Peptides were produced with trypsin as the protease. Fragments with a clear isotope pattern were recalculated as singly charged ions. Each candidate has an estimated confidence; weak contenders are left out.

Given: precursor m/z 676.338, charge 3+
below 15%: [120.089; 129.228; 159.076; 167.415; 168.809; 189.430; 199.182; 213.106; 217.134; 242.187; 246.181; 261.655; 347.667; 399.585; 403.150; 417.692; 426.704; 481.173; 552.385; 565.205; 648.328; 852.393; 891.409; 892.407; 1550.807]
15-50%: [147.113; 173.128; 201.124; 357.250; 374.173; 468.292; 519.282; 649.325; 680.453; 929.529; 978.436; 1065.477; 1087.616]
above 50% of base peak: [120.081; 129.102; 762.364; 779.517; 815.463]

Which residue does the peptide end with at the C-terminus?
That is lysine (K).

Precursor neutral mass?
2025.992 Da, which is the difference m/z − 1.00728 multiplied by 3.

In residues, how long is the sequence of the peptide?
18 residues long.

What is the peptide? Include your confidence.
VTIKPFEFSSENEGSEVK
Conf.: 99%

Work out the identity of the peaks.
815.463 b(7) | 120.081 F immonium | 762.364 y(7) | 129.102 y(1)-18 | 519.282 y(5) | 201.124 b(2) | 147.113 y(1) | 978.436 y(9) | 1065.477 y(10) | 374.173 internal PFE | 173.128 a(2) | 246.181 y(2) | 892.407 y(8) 13C | 891.409 y(8) | 648.328 y(6) | 242.187 internal IK